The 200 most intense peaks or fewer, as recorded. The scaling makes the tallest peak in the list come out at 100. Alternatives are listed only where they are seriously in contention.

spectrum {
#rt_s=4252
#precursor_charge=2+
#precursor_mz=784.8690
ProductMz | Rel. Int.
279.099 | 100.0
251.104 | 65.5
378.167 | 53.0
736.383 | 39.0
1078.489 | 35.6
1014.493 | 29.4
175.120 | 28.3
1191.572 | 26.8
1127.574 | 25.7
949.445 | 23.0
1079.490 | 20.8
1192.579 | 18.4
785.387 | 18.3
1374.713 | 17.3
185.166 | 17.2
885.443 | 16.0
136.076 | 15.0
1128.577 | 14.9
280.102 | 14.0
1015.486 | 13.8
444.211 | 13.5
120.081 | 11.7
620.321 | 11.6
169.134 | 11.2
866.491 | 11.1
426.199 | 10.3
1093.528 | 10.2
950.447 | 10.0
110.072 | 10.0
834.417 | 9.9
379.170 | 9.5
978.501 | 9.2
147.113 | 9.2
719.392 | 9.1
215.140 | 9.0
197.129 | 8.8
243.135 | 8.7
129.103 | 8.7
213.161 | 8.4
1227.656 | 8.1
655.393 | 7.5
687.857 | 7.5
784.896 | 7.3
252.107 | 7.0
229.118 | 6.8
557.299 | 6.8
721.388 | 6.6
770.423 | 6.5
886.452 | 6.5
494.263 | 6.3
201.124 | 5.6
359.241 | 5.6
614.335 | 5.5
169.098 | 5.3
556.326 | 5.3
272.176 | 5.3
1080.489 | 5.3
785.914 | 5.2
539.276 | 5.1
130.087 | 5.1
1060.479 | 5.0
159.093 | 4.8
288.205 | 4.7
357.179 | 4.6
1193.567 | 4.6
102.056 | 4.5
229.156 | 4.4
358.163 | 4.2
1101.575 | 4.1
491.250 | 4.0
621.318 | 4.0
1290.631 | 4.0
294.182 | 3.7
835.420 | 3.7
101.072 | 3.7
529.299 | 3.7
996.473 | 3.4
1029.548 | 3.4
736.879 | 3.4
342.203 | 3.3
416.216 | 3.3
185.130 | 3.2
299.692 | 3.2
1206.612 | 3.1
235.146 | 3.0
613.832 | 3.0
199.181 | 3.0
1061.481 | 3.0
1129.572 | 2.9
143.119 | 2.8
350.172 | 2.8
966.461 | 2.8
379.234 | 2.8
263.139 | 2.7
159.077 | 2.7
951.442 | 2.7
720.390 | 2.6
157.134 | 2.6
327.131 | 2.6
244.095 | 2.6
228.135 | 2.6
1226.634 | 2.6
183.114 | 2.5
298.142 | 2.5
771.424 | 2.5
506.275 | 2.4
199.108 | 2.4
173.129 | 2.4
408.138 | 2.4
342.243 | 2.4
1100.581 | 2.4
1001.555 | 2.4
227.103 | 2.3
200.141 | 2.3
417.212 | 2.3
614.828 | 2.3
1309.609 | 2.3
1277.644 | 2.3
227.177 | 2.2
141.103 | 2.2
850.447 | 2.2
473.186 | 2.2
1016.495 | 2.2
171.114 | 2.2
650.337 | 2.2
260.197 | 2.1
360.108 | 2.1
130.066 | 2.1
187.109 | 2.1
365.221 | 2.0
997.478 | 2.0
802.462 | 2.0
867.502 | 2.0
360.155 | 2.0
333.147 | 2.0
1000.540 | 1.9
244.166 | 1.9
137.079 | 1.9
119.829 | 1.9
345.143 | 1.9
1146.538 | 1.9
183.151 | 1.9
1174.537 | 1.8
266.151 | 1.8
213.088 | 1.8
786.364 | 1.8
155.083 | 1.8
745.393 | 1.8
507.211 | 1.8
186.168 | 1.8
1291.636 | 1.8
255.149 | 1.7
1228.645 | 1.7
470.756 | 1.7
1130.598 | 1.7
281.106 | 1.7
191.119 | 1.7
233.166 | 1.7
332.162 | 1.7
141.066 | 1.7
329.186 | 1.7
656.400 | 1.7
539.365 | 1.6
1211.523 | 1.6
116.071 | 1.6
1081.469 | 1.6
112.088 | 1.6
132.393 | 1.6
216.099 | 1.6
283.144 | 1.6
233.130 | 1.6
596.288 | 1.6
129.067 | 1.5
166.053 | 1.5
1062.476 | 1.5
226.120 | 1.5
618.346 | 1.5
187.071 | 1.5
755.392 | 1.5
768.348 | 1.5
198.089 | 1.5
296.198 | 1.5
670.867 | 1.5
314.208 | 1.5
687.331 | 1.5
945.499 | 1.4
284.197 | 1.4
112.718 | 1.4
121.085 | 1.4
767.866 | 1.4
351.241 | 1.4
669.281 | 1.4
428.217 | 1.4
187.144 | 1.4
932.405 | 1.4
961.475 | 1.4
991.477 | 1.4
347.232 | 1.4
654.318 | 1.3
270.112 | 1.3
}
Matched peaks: {"175.12": "y(1) +R", "288.21": "y(2) +I", "359.24": "y(3) +A", "506.28": "y(4) +M[Oxidation]", "620.32": "y(5) +N", "719.39": "y(6) +V", "834.42": "y(7) +D", "949.45": "y(8) +D", "1078.49": "y(9) +E", "1191.57": "y(10) +I", "596.29": "y(10)++", "1290.63": "y(11) +V", "279.10": "b(2) +DY", "378.17": "b(3) +V", "491.25": "b(4) +I", "556.33": "y(5)-CH4SO", "655.39": "y(6)-CH4SO", "770.42": "y(7)-CH4SO", "885.44": "y(8)-CH4SO", "1014.49": "y(9)-CH4SO", "1060.48": "y(9)-H2O", "1127.57": "y(10)-CH4SO", "1174.54": "y(10)-NH3", "1226.63": "y(11)-CH4SO", "360.16": "b(3)-H2O", "251.10": "a(2)", "350.17": "a(3)", "157.13": "int AI-CO", "185.13": "int AI", "185.17": "int VI-CO", "213.16": "int VI", "215.14": "int IE-CO", "235.15": "int YV-CO", "243.14": "int IE", "263.14": "int YV", "332.16": "int M[Oxidation]AI", "342.20": "int VIE", "358.16": "int IED", "360.11": "int EDD", "473.19": "int IEDD", "102.06": "imm E", "112.09": "imm R-NH3", "136.08": "imm Y", "137.08": "imm Y M+1", "186.17": "int VI-CO M+1", "252.11": "a(2) M+1", "280.10": "b(2) M+1", "281.11": "b(2) M+2", "379.17": "b(3) M+1", "656.40": "y(6)-CH4SO M+1", "720.39": "y(6) M+1", "771.42": "y(7)-CH4SO M+1", "835.42": "y(7) M+1", "886.45": "y(8)-CH4SO M+1", "950.45": "y(8) M+1", "951.44": "y(8) M+2", "1061.48": "y(9)-H2O M+1", "1062.48": "y(9)-H2O M+2", "1079.49": "y(9) M+1", "1080.49": "y(9) M+2", "1128.58": "y(10)-CH4SO M+1", "1129.57": "y(10)-CH4SO M+2", "1192.58": "y(10) M+1", "1291.64": "y(11) M+1"}
Top hit: DYVIEDDVNM[Oxidation]AIR
Probability: 99%
Mods: oxidation on M10 | Chemical formula: C66H105N17O25S | Mass error: +2.9 ppm | Matched intensity: 58% | Bond coverage: 11 of 12 | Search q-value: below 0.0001

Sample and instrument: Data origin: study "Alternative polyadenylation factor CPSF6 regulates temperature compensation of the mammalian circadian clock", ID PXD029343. The sample analysed here came from Homo sapiens. Recorded for this sample: strain: U-2 OS; material: cells. Proteins were proteolysed with trypsin. Fragment spectra were generated by HCD and measured on Q Exactive HF.